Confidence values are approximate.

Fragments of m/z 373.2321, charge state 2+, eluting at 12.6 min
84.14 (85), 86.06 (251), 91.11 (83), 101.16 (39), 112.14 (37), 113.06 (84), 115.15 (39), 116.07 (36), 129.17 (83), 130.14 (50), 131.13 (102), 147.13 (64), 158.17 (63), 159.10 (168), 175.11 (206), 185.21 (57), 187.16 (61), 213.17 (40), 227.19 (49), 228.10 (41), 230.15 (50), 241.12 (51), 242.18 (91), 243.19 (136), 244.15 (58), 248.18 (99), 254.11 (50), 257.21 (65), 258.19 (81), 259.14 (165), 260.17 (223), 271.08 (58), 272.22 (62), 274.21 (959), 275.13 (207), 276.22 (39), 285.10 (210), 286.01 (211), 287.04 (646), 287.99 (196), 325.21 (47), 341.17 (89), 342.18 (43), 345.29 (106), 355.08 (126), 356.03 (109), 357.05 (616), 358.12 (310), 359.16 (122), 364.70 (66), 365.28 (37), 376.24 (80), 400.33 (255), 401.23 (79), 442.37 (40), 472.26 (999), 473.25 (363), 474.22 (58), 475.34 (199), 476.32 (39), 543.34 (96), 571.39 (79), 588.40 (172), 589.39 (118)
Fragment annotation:
y1 175.11
y2 274.21
b2 159.10
b3 272.22
b5 472.26
b6 571.39
y1-NH3 158.17
y2-NH3 257.21
b3-H2O 254.11
b4-H2O 341.17
a2 131.13
a6 543.34
imm. L/I 86.06
b5 isotope 473.25
Call: SALSIVR
How sure: 0.60
Neutral mass: 744.450 Da

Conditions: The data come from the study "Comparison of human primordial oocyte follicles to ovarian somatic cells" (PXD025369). The specimen is from Homo sapiens. Sample conditions: clinical group: ovarian surgery patients. enzyme=trypsin. Instrument: Orbitrap Eclipse (fragmentation by HCD). MS2 resolution: low (0.5 m/z tolerance).